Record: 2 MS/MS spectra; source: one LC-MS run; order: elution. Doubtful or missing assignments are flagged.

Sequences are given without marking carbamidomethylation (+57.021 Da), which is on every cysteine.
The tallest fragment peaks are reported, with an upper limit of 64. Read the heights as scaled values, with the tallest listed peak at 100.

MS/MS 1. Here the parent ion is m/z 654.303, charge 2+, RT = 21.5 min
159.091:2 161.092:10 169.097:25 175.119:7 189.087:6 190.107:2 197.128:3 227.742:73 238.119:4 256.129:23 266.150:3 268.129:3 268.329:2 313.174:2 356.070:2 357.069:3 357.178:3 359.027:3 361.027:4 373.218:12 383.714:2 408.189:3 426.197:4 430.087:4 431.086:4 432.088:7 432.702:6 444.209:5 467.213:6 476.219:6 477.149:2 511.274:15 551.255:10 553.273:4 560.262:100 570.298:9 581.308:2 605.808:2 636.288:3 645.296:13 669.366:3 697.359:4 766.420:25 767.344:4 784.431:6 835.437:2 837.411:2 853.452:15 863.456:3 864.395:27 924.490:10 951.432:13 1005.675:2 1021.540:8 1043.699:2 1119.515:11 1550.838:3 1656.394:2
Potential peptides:
#1 STPASPVQS(ph)PTR [95%]
Calculated mass: 1306.5918 Da; Measured neutral mass: 1306.591 Da
Matched peaks:
159.091 2 none
161.092 10 a2
169.097 25 int PA
175.119 7 y1
189.087 6 b2
190.107 2 none
197.128 3 int PV
227.742 73 none
238.119 4 int PAS-H2O
256.129 23 int PAS
266.150 3 none
268.129 3 b3-H2O
268.329 2 none
313.174 2 none
356.070 2 none
357.069 3 none
357.178 3 b4
359.027 3 none
361.027 4 none
373.218 12 y3
383.714 2 y7-H3PO4++
408.189 3 none
426.197 4 b5-H2O
430.087 4 none
431.086 4 none
432.088 7 none
432.702 6 y7++
444.209 5 b5
467.213 6 y8-H2O++
476.219 6 y8++
477.149 2 none
511.274 15 y10-H3PO4++
551.255 10 y10-H2O++
553.273 4 none
560.262 100 y10++
570.298 9 y5-H3PO4
581.308 2 none
605.808 2 none
636.288 3 none
645.296 13 parent-H2O++
669.366 3 y6-H3PO4
697.359 4 none
766.420 25 y7-H3PO4
767.344 4 y6
784.431 6 none
835.437 2 none
837.411 2 b9-H3PO4
853.452 15 y8-H3PO4
863.456 3 none
864.395 27 y7
924.490 10 y9-H3PO4
951.432 13 y8
1005.675 2 none
1021.540 8 y10-H3PO4
1043.699 2 none
1119.515 11 y10
1550.838 3 none
1656.394 2 none

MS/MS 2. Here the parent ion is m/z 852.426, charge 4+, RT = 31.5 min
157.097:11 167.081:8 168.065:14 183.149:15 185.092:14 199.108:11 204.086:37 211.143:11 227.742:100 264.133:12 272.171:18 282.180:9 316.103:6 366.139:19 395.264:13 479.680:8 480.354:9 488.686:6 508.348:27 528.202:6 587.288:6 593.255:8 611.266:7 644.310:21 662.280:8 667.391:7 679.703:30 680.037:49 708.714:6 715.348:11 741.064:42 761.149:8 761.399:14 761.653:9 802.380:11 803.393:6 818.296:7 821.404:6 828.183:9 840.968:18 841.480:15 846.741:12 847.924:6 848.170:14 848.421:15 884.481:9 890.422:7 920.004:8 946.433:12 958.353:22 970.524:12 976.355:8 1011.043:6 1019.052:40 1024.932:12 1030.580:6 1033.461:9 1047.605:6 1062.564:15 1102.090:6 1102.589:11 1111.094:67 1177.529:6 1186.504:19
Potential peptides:
#1 TPS(ph)PPEEASPLPSPTASPNHTLAPASPAPVRPR [80%]
Measured neutral mass: 3405.675 Da
Matched peaks:
157.097 11 none
167.081 8 none
168.065 14 none
183.149 15 none
185.092 14 none
199.108 11 b2
204.086 37 none
211.143 11 none
227.742 100 none
264.133 12 none
272.171 18 y2
282.180 9 int LAP
316.103 6 none
366.139 19 none
395.264 13 none
479.680 8 none
480.354 9 none
488.686 6 none
508.348 27 none
528.202 6 none
587.288 6 none
593.255 8 none
611.266 7 int PPEEAS
644.310 21 none
662.280 8 none
667.391 7 none
679.703 30 y20+++
680.037 49 y20+++ 13C
708.714 6 y21+++
715.348 11 none
741.064 42 y22+++
761.149 8 y30++++
761.399 14 y30++++ 13C
761.653 9 y30++++ 13C2
802.380 11 none
803.393 6 none
818.296 7 b7
821.404 6 none
828.183 9 none
840.968 18 y16++
841.480 15 none
846.741 12 none
847.924 6 parent-H2O++++
848.170 14 parent-NH3++++
848.421 15 parent-NH3++++ 13C
884.481 9 y17++
890.422 7 none
920.004 8 y18++
946.433 12 none
958.353 22 b9-H2O
970.524 12 y19++
976.355 8 none
1011.043 6 none
1019.052 40 y20++
1024.932 12 none
1030.580 6 y10-NH3
1033.461 9 none
1047.605 6 y10
1062.564 15 y21++
1102.090 6 y22-H2O++
1102.589 11 y22-NH3++
1111.094 67 y22++
1177.529 6 none
1186.504 19 b11

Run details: Proteins were subjected to digestion with trypsin. The experiment used HCD for fragmentation.